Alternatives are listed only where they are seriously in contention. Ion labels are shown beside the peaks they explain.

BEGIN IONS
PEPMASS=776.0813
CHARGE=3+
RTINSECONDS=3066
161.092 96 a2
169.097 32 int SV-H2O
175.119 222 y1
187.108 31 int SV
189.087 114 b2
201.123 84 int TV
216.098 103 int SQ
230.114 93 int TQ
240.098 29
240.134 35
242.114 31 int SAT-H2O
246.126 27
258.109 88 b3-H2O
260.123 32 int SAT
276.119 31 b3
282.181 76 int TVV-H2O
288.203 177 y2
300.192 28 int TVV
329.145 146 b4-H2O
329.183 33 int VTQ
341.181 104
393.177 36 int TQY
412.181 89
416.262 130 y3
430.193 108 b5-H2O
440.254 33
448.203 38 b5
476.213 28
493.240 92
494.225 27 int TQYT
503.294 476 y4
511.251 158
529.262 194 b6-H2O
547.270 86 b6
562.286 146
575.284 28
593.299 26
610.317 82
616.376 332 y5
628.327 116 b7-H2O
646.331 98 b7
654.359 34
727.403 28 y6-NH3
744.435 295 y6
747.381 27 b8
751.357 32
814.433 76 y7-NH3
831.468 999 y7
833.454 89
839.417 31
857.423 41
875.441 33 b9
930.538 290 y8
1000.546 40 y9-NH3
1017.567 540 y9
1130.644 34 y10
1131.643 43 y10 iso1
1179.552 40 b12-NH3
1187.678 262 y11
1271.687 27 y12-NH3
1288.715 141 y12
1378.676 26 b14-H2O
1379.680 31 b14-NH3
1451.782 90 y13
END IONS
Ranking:
* TSSATVVTQYTGLSVSQLSQLR, probability 0.99
Modified residues: none | Elemental formula: C99H168N28O36 | Mass error: +1.9 ppm | Explained intensity: 85% | Species: Amycolatopsis mediterranei

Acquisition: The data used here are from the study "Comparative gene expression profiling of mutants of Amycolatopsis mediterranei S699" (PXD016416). Organism: Amycolatopsis mediterranei S699. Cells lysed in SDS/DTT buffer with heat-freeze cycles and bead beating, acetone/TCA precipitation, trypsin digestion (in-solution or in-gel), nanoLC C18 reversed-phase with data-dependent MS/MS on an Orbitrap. Sample details: material: cells. Proteolysis was carried out with trypsin. The measurements were made on Q Exactive.